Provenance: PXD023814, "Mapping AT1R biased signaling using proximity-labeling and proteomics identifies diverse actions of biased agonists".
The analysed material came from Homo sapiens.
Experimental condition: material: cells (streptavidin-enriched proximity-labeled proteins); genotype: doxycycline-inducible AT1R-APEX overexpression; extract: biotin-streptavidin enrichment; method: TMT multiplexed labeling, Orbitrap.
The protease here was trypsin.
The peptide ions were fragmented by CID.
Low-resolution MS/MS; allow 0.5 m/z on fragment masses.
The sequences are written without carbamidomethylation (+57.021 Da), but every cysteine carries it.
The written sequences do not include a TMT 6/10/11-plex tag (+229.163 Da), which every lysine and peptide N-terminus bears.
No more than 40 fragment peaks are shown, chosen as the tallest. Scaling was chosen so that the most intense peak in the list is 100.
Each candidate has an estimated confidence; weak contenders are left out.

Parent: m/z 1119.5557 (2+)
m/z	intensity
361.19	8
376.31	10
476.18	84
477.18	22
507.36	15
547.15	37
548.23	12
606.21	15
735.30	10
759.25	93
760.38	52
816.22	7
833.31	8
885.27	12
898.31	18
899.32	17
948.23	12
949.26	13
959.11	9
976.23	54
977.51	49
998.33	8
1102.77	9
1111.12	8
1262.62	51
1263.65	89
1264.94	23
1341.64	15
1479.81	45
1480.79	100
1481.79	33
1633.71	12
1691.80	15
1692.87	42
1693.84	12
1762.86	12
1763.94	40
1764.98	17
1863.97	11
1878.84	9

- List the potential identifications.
    MDAPDGCPPAVYEVMK [99%]

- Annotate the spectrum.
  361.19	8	b1
376.31	10	y1
476.18	84	b2
477.18	22	b2 isotope
507.36	15	y2
547.15	37	b3
548.23	12	b3 isotope
606.21	15	y3
735.30	10	y4
759.25	93	b5
760.38	52	b5 isotope
816.22	7	b6
833.31	8	unassigned
885.27	12	unassigned
898.31	18	y5
899.32	17	unassigned
948.23	12	a7
949.26	13	unassigned
959.11	9	unassigned
976.23	54	b7
977.51	49	unassigned
998.33	8	unassigned
1102.77	9	unassigned
1111.12	8	unassigned
1262.62	51	y9
1263.65	89	unassigned
1264.94	23	unassigned
1341.64	15	unassigned
1479.81	45	y11
1480.79	100	unassigned
1481.79	33	unassigned
1633.71	12	unassigned
1691.80	15	y13
1692.87	42	unassigned
1693.84	12	unassigned
1762.86	12	y14
1763.94	40	unassigned
1764.98	17	unassigned
1863.97	11	unassigned
1878.84	9	unassigned

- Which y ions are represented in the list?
  y1, y2, y3, y4, y5, y9, y11, y13 and y14.

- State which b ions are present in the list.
  b1, b2, b3, b5, b6 and b7.